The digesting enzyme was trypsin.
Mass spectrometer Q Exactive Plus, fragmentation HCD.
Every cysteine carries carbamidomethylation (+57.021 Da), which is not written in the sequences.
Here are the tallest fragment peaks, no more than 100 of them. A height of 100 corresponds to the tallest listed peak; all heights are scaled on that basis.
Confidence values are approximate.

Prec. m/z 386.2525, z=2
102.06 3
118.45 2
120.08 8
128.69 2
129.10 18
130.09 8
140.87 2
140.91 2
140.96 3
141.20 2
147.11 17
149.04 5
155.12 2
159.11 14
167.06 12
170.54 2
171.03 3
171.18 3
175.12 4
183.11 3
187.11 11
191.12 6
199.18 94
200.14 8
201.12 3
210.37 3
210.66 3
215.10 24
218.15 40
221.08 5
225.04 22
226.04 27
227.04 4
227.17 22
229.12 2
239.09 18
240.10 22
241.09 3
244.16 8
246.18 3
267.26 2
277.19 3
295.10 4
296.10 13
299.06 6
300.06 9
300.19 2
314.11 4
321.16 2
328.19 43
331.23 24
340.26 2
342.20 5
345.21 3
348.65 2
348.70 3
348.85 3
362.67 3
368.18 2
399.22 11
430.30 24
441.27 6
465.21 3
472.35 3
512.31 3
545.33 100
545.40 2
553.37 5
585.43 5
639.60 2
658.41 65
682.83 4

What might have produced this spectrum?
LLDVLAK
ID confidence: high, 98%

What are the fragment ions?
ion	m/z
y1-H2O	129.10
y1-NH3	130.09
y1	147.11
internal DV-CO	187.11
a2	199.18
y2-H2O	200.14
y2-NH3	201.12
internal DV	215.10
y2	218.15
b2	227.17
internal LD	229.12
internal LDV	328.19
y3	331.23
b3	342.20
internal DVLA	399.22
y4	430.30
b4	441.27
y5	545.33
y6	658.41